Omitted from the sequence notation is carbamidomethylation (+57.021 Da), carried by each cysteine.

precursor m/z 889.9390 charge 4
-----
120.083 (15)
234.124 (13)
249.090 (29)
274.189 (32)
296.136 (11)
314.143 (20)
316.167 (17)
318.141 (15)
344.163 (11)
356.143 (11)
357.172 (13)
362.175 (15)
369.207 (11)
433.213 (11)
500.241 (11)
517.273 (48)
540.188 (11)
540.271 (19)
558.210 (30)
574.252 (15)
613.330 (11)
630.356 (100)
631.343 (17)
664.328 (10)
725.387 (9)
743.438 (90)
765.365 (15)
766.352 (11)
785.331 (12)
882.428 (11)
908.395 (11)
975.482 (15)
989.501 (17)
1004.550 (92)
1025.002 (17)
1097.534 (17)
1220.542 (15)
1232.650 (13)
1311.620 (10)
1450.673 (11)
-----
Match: M(+15.99)TIAGTTDTPTDVTNHPIPSEEDINFILNEVR (90%)
Monoisotopic mass: 3555.7039 Da
Precursor mass error: +6.5 ppm
Matched intensity: 60%
Cleavages seen: 12 of 31
Peak identities: 120.083 -> Imm-F; 249.090 -> b2; 274.189 -> y2; 344.163 -> b3-H2O; 362.175 -> b3; 433.213 -> b4; 500.241 -> y4-NH3; 517.273 -> y4; 613.330 -> y5-NH3; 630.356 -> y5; 743.438 -> y6; 908.395 -> b9; 989.501 -> y26^3; 1004.550 -> y8; 1220.542 -> b23^2; 1232.650 -> y10

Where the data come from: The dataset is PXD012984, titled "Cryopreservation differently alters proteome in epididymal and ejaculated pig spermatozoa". Species sampled: Sus scrofa domesticus. The study compares the proteome of fresh and frozen-thawed boar spermatozoa taken from the cauda epididymis and from the ejaculate of the same boars, which differ in how well they survive freezing. Four sperm sources (fresh and frozen-thawed, epididymal and ejaculated) were quantified by SWATH with three technical replicates each. Protease used: trypsin. Measured on TripleTOF 5600.